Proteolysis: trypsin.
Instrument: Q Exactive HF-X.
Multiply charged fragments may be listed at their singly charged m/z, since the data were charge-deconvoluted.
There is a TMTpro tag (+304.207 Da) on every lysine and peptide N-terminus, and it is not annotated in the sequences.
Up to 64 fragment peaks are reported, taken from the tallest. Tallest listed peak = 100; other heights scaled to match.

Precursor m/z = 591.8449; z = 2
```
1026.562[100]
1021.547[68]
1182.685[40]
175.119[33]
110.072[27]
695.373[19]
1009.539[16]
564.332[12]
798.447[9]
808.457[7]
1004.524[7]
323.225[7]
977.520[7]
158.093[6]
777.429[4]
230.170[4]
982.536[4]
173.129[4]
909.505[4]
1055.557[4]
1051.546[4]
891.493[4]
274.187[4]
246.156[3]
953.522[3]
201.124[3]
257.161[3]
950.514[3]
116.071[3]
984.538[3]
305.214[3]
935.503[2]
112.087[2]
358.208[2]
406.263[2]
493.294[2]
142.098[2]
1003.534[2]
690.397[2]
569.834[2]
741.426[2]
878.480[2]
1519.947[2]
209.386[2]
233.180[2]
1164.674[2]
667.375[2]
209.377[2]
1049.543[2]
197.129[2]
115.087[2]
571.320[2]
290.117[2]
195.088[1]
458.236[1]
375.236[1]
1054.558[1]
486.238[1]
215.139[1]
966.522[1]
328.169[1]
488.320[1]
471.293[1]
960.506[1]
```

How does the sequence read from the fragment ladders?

Precursor at m/z 591.8449 and 2+, hence neutral mass 1181.675 Da.

y ions: C-terminus first, starting mass water plus a proton (19.018):
y1 175.119: +156.101 = R
y2 274.187: +99.068 = V
y3 375.236: +101.049 = T
y4 488.320: +113.084 = L/I
y6 690.397: +202.077 = a mass that would fit A + M, or C + V, or D + S, or T + T
y7 777.429: +87.032 = S
From the last y ion to the whole peptide (MH+): 405.25 = T with the terminal +304.21

b ladder, starting at 1.007 for a proton, read from the N-terminus:
b1 406.263: +405.256 = T with the terminal +304.21
b2 493.294: +87.031 = S
b3 564.332: +71.038 = A
b4 695.373: +131.041 = M
b5 808.457: +113.084 = L/I
b6 909.505: +101.048 = T
Step from the last b ion to MH+ less water: 255.17 = a mass that would fit R + V

For the matched peptide, TSAMLTVR, the calculated mass is 1181.676 Da. These steps cannot tell L from I.

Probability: 99%
What each peak is:
Imm-R-NH3 112.09
y1-NH3 158.09
y1 175.12
y2-NH3 257.16
y2 274.19
internal-SAM 290.12
cleaved tag 305.21
y3-NH3 358.21
y3 375.24
b1 406.26
y4-NH3 471.29
y4 488.32
b2 493.29
b3 564.33
a4 667.38
y6 690.40
b4 695.37
y7 777.43
b5 808.46
b6-H2O 891.49
b6 909.51
p 1182.69